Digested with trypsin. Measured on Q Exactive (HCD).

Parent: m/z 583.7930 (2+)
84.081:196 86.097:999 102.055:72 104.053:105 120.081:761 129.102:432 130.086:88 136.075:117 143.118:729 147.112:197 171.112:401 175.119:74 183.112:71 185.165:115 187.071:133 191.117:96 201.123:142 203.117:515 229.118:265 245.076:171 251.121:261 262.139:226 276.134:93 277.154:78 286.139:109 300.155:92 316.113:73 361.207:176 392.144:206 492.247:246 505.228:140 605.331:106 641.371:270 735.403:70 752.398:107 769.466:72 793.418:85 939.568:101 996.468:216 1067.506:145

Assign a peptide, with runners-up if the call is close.
VADEFIMVDK
Confidence: 0.99
Other contenders: -

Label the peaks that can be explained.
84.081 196 imm. K-NH3
86.097 999 imm. L/I
102.055 72 imm. E
104.053 105 imm. M
120.081 761 imm. F
129.102 432 y1-H2O+
130.086 88 y1-NH3+
136.075 117 none
143.118 729 a2+
147.112 197 y1+
171.112 401 b2+
175.119 74 none
183.112 71 none
185.165 115 none
187.071 133 internal-AD
191.117 96 none
201.123 142 none
203.117 515 none
229.118 265 none
245.076 171 internal-DE
251.121 261 none
262.139 226 y2+
276.134 93 none
277.154 78 none
286.139 109 b3+
300.155 92 none
316.113 73 internal-ADE
361.207 176 y3+
392.144 206 internal-DEF
492.247 246 y4+
505.228 140 internal-DEFI
605.331 106 y5+
641.371 270 none
735.403 70 none
752.398 107 y6+
769.466 72 none
793.418 85 none
939.568 101 none
996.468 216 y8+
1067.506 145 y9+

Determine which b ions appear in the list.
b2 and b3.